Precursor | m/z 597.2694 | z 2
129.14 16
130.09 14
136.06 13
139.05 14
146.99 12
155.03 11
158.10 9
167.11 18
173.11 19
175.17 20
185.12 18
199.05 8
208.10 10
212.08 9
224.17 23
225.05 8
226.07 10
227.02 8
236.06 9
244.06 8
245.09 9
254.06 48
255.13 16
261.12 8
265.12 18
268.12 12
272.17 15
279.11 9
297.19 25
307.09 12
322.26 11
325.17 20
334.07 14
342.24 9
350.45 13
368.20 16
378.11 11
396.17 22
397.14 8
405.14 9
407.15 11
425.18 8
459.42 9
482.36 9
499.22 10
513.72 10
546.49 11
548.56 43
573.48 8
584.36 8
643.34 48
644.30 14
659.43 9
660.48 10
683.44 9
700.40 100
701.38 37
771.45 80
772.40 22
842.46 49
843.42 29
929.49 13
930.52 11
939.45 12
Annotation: {"y1-NH3": 158.10, "b2-H3PO4": 167.11, "y1": 175.17, "b3-H3PO4": 254.06, "b2": 265.12, "y7^2": 322.26, "b4-H3PO4": 325.17, "b3-H2O": 334.07, "b5-H3PO4": 396.17, "b5-H3PO4 isotope": 397.14, "b4-H2O": 405.14, "y5": 459.42, "prec-H3PO4^2": 548.56, "y7": 643.34, "y7 isotope": 644.30, "y8": 700.40, "y8 isotope": 701.38, "y9": 771.45, "y9 isotope": 772.40, "y10": 842.46, "y10 isotope": 843.42, "y11": 929.49}
Putative IDs:
1. S[Phospho]PSAAGPSGGGLR: 99%
PTMs: phosphorylation on S1; Explained intensity: 57%; Bonds covered: 7 of 12; Source protein: Sphingosine 1-phosphate receptor 5 (S1pr5, Q91X56); Location: 340-352; Protein's organism: Mus musculus; Observed mass: 1192.524 Da

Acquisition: Biological source: Mus musculus. Measured on Orbitrap Fusion Lumos. Low-resolution MS/MS; allow 0.5 m/z on fragment masses.